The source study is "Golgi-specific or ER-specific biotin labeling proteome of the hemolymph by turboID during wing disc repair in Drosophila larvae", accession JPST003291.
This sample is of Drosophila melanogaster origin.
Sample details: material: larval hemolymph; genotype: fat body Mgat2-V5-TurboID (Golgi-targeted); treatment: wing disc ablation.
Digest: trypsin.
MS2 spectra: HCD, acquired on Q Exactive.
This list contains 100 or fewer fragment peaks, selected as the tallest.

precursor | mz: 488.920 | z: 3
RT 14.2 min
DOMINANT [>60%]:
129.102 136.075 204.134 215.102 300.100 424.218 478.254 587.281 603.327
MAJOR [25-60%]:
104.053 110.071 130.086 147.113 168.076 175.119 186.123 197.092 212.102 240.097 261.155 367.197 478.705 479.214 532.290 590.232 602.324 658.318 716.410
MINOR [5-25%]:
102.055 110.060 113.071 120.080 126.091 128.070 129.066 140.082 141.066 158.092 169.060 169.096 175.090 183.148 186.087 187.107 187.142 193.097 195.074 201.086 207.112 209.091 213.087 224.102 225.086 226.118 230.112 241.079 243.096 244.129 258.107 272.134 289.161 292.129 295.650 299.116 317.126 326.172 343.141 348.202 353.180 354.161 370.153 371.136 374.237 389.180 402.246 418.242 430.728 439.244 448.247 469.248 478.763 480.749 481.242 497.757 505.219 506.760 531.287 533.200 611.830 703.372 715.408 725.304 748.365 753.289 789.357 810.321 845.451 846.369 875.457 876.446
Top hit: [Delta:H(2)C(2)]-ESPLHGTQNTINK (favoured)
Peaks accounted for:
ion	m/z
imm E	102.055
imm H	110.071
a1	128.070
y1-H2O	129.102
y1-NH3	130.086
y1	147.113
a2	215.102
b2-H2O	225.086
b2	243.096
y2-NH3	244.129
y2	261.155
b5++	295.650
internal PLH	348.202
y3	374.237
y9-H2O++	497.757
y9++	506.760
y11++	611.830
b7	748.365
y8	875.457